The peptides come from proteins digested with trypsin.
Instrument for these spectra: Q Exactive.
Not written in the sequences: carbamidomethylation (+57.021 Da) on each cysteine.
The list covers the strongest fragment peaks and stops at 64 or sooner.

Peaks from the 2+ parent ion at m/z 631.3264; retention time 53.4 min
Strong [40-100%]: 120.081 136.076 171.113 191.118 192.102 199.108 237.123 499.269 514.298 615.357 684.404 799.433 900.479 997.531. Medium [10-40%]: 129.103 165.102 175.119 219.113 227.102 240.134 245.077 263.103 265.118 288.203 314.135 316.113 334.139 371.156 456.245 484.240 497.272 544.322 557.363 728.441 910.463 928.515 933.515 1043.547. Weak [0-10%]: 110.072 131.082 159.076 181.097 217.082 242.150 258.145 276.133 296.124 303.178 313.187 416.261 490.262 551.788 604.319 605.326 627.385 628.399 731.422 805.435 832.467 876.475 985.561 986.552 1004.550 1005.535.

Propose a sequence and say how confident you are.
AFDEALAQIQR (prob. 90%)

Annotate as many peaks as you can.
175.119 -> y1+ | 303.178 -> y2+ | 416.261 -> y3+ | 544.322 -> y4+ | 615.357 -> y5+ | 728.441 -> y6+ | 928.515 -> y8+ | 1043.547 -> y9+ | 219.113 -> b2+ | 334.139 -> b3+ | 191.118 -> a2+ | 313.187 -> internal LAQ | 316.113 -> internal DEA | 120.081 -> Imm-F

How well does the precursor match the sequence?
Referenced to the computed m/z of 631.3304, the error is -6.3 ppm.